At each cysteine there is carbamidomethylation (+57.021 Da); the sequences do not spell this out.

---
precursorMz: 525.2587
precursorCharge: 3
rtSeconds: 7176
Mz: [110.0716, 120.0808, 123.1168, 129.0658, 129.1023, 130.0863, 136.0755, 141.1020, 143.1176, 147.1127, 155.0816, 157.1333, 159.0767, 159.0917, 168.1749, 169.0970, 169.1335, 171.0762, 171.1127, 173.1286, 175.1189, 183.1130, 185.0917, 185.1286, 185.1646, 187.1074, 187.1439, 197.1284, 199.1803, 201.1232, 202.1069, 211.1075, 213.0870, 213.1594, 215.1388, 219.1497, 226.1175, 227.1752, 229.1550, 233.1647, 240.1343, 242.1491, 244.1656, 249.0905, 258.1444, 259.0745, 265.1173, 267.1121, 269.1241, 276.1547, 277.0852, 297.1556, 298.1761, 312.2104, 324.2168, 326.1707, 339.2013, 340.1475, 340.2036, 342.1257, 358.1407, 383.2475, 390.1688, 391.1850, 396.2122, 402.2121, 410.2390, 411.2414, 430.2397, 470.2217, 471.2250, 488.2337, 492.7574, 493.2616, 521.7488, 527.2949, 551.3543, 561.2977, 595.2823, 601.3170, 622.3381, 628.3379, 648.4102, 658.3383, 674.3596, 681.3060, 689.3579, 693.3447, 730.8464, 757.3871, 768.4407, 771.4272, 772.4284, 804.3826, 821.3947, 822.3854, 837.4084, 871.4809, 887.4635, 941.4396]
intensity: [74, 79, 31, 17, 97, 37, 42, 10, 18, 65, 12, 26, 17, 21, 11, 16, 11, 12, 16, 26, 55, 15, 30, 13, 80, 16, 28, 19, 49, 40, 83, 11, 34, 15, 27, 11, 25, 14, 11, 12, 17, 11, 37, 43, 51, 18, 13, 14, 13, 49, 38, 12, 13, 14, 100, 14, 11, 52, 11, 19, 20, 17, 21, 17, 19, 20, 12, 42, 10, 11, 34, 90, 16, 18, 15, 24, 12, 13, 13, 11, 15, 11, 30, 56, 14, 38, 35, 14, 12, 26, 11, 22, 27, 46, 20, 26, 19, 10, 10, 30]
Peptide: LVGDFTHDQAVSER
P(correct): 99%
Modifications: none | Precursor error: +0.7 ppm | Protein: Nuclear pore complex protein Nup205 isoform X1 (nup205, A0A8M9PFD6) | Species: Danio rerio | Residues the ladder does not order: G3-D4, A10-E13
Matched peaks: 110.0716 (imm. H); 120.0808 (imm. F); 175.1189 (y1); 185.1646 (a2); 213.1594 (b2); 240.1343 (AVS-H2O internal); 258.1444 (AVS internal); 471.2250 (y8(2+)); 521.7488 (y9(2+)); 561.2977 (y5); 595.2823 (y10(2+)); 681.3060 (y12(2+)); 689.3579 (y6); 730.8464 (y13(2+)); 804.3826 (y7); 941.4396 (y8)

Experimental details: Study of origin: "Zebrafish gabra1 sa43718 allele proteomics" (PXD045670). Sample species: Danio rerio. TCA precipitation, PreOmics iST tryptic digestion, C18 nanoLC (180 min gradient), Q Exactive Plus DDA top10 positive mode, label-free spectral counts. Protein digestion was performed with trypsin.